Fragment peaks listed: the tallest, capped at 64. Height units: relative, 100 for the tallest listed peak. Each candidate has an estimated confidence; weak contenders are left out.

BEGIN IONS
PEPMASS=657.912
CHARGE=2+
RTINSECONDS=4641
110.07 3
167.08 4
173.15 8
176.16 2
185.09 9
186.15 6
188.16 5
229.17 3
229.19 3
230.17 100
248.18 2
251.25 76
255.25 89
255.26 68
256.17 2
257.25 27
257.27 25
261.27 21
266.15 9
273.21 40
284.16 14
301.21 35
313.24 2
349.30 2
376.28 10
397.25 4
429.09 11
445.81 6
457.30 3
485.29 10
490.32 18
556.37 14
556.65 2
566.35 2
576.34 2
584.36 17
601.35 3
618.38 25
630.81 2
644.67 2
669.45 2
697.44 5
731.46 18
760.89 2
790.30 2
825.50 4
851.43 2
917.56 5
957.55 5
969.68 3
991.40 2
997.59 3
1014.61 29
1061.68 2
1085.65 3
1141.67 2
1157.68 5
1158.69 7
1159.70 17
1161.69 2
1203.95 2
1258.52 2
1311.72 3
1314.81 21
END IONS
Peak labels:
y(1) 376.28
y(2) 490.32
y(3) 618.38
y(4) 731.46
y(6) 917.56
y(7) 1014.61
b(1) 301.21
b(3) 485.29
b(4) 584.36
b(5) 697.44
b(6) 825.50
y(3)-17 601.35
y(7)-17 997.59
b(4)-18 566.35
a(1) 273.21
a(3) 457.30
a(4) 556.37
a(5) 669.45
parent 1314.81
internal PSV-18 266.15
internal PSV 284.16
internal PSVI 397.25
cleaved tag 230.17
Peptide call: [TMT6plex]-APSVIQNK[TMT6plex] [firm]
PTMs: a TMT 6/10/11-plex tag on the N-terminus and a TMT 6/10/11-plex tag on K8
Molecular formula: C53[13C]8H105N13[15N]2O16
Calculated monoisotopic mass: 1313.8073 Da
Matched intensity: 47%
Cleavages seen: 7 of 7
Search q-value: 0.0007
Neutral mass: 1313.809 Da
Peptide ends: one end was not made by the enzyme
Residues the ladder does not order: none

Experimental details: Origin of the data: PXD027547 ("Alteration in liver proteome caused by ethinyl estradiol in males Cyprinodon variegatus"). Sample origin: Cyprinodon variegatus. Liver proteins extracted in urea/thiourea/CHAPS by sonication, acetone precipitated, trypsin digested, TMT10-plex labelled, pooled, high-pH reversed-phase fractionated into 8 fractions; nanoLC (EASY-nLC) ESI-MS/MS on LTQ Orbitrap Elite. Conditions of this sample: run type: fraction series; material: liver; sex: male; TMT mix: 5 ethinyl estradiol 100 ng/L pools and 5 solvent control (DMSO) pools; time: 7 days exposure. enzyme=trypsin. For these measurements the instrument was LTQ Orbitrap Elite.